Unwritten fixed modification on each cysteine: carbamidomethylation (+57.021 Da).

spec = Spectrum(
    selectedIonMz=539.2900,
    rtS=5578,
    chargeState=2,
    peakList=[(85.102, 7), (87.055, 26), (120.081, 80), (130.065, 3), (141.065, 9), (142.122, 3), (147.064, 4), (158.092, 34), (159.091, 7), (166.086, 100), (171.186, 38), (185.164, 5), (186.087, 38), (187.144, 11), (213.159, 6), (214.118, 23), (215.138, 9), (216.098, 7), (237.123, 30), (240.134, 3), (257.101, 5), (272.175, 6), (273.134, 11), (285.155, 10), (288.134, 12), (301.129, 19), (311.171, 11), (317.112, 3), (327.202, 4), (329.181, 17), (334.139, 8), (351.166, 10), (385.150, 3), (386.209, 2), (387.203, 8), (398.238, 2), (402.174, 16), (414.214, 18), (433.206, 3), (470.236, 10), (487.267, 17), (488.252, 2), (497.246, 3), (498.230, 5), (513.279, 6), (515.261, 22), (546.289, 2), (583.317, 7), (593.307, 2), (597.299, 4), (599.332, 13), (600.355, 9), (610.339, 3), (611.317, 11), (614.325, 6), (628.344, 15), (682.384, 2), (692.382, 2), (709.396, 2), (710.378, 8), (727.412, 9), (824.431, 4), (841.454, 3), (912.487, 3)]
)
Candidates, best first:
  LTNWLVNAF, very high, 99%
PTMs: none
Explained intensity: 78%
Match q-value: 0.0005
From protein: Probable dipeptidyl-aminopeptidase B (SMACR_05958, A0A8S8ZUQ2)
Protein positions: 893-901
Precursor neutral mass: 1076.565 Da
Order taken from the database: L1-T2
Identified fragments:
| m/z | ion |
|---|---|
| 166.09 | y1 |
| 237.12 | y2 |
| 351.17 | y3 |
| 215.14 | b2 |
| 329.18 | b3 |
| 515.26 | b4 |
| 628.34 | b5 |
| 727.41 | b6 |
| 841.45 | b7 |
| 912.49 | b8 |
| 334.14 | y3-NH3 |
| 433.21 | y4-NH3 |
| 546.29 | y5-NH3 |
| 311.17 | b3-H2O |
| 497.25 | b4-H2O |
| 498.23 | b4-NH3 |
| 610.34 | b5-H2O |
| 611.32 | b5-NH3 |
| 709.40 | b6-H2O |
| 824.43 | b7-NH3 |
| 187.14 | a2 |
| 487.27 | a4 |
| 158.09 | internal NA-CO |
| 185.16 | internal LV-CO |
| 186.09 | internal NA |
| 213.16 | internal LV |
| 214.12 | internal VN |
| 216.10 | internal TN |
| 273.13 | internal NW-CO |
| 285.16 | internal VNA |
| 301.13 | internal NW |
| 327.20 | internal LVN |
| 398.24 | internal LVNA |
| 402.17 | internal TNW |
| 414.21 | internal NWL |
| 513.28 | internal NWLV |
| 87.06 | Imm-N |
| 120.08 | Imm-F |
| 159.09 | Imm-W |

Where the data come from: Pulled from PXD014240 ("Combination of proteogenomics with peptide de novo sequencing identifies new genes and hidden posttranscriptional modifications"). The origin of the sample is Sordaria macrospora. Experimental condition: strain: R19027 (wild type); genotype: wild type; genome: PRJNA391581; material: mycelium; time: 7 days; medium: BMM liquid medium; method: trypsin digestion, pH 8. Protease: trypsin.